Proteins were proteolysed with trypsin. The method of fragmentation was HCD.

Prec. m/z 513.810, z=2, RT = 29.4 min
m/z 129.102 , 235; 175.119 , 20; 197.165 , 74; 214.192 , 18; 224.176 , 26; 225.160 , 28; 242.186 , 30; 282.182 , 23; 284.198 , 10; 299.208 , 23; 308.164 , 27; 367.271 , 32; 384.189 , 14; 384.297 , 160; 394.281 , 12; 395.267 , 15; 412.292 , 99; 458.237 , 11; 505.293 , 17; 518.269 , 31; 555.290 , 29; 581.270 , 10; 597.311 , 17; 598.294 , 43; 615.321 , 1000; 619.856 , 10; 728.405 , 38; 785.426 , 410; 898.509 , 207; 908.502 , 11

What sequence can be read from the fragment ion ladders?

Precursor: m/z 513.810; charge: 2+; neutral mass: 1025.605 Da.

The y series is read from the C-terminus and starts from water plus a proton (19.018):
y1 175.119: +156.101 = R
y? 518.269: +343.150 = residues left unassigned
y? 615.321: +97.052 = P
y? 728.405: +113.084 = L/I
y? 785.426: +57.021 = G
y? 898.509: +113.083 = L/I
From the last y ion to the whole peptide (MH+): 128.10 = K

b series from the N-terminal end, starting value H+ (1.007):
b2 242.186: +241.179 = perhaps K + L/I (order unknown)
b3 299.208: +57.022 = G
b4 412.292: +113.084 = L/I

These singly charged ions give only part of the sequence: KLGLP[343.150 Da]R. Each L may be isoleucine.

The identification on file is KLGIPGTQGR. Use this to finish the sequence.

343.150 Da is GTQG, whose residues add up to 343.149.
Whole peptide: calculated 1025.598 Da, measured 1025.605.

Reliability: 0.90
Peak assignments: 175.119 is y1+, 214.192 is a2+, 224.176 is b2-H2O+, 225.160 is b2-NH3+, 242.186 is b2+, 282.182 is b3-NH3+, 284.198 is internal-LGI, 299.208 is b3+, 308.164 is y6++, 384.189 is internal-PGTQ, 384.297 is a4+, 394.281 is b4-H2O+, 395.267 is b4-NH3+, 412.292 is b4+, 505.293 is precursor-NH3++, 518.269 is y5+, 597.311 is y6-H2O+, 598.294 is y6-NH3+, 615.321 is y6+, 728.405 is y7+, 785.426 is y8+, 898.509 is y9+